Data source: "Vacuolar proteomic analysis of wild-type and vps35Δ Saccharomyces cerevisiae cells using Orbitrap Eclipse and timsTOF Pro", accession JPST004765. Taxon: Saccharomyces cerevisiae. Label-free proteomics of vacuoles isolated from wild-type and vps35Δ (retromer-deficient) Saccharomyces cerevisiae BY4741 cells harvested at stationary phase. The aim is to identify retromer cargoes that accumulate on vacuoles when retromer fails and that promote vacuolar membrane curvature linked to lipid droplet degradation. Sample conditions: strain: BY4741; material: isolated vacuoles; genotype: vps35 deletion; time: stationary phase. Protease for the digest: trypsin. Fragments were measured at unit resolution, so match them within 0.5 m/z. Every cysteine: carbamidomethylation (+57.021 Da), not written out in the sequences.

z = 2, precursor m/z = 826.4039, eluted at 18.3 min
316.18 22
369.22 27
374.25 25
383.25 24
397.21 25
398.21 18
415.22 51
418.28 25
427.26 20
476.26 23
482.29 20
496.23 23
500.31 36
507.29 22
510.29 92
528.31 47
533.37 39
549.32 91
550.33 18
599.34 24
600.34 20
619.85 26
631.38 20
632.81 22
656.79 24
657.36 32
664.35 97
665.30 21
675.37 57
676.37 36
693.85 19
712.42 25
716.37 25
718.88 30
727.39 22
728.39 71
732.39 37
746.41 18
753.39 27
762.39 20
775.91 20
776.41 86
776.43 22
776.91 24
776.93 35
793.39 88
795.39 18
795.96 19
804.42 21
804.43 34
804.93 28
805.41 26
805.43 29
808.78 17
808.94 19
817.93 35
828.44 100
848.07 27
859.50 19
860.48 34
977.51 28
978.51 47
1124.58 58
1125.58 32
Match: TPESLFALEDMRDK 99%
Modified residues: none; Molecular formula: C71H114N18O25S; Theoretical neutral mass: 1650.7923 Da; Precursor error: +0.6 ppm; Explained intensity: 43%; Bond coverage: 10 of 13; Source protein: Myosin-3 (MYO3, P36006); Protein positions: 703-716; Precursor neutral mass: 1650.793 Da; Order taken from the database: E3-S4, R12-K14
Assigned peaks:
316.18 22 unassigned
369.22 27 unassigned
374.25 25 unassigned
383.25 24 unassigned
397.21 25 b4-H2O
398.21 18 unassigned
415.22 51 b4
418.28 25 y3
427.26 20 unassigned
476.26 23 unassigned
482.29 20 unassigned
496.23 23 unassigned
500.31 36 a5
507.29 22 unassigned
510.29 92 b5-H2O
528.31 47 b5
533.37 39 unassigned
549.32 91 y4
550.33 18 y4+i
599.34 24 unassigned
600.34 20 unassigned
619.85 26 unassigned
631.38 20 unassigned
632.81 22 unassigned
656.79 24 unassigned
657.36 32 b6-H2O
664.35 97 y5
665.30 21 y5+i
675.37 57 b6
676.37 36 unassigned
693.85 19 unassigned
712.42 25 unassigned
716.37 25 unassigned
718.88 30 unassigned
727.39 22 y12²⁺
728.39 71 b7-H2O
732.39 37 unassigned
746.41 18 b7
753.39 27 unassigned
762.39 20 unassigned
775.91 20 y13²⁺
776.41 86 unassigned
776.43 22 unassigned
776.91 24 unassigned
776.93 35 unassigned
793.39 88 y6
795.39 18 unassigned
795.96 19 unassigned
804.42 21 unassigned
804.43 34 unassigned
804.93 28 unassigned
805.41 26 unassigned
805.43 29 unassigned
808.78 17 unassigned
808.94 19 unassigned
817.93 35 unassigned
828.44 100 unassigned
848.07 27 unassigned
859.50 19 b8
860.48 34 unassigned
977.51 28 y8
978.51 47 unassigned
1124.58 58 y9
1125.58 32 y9+i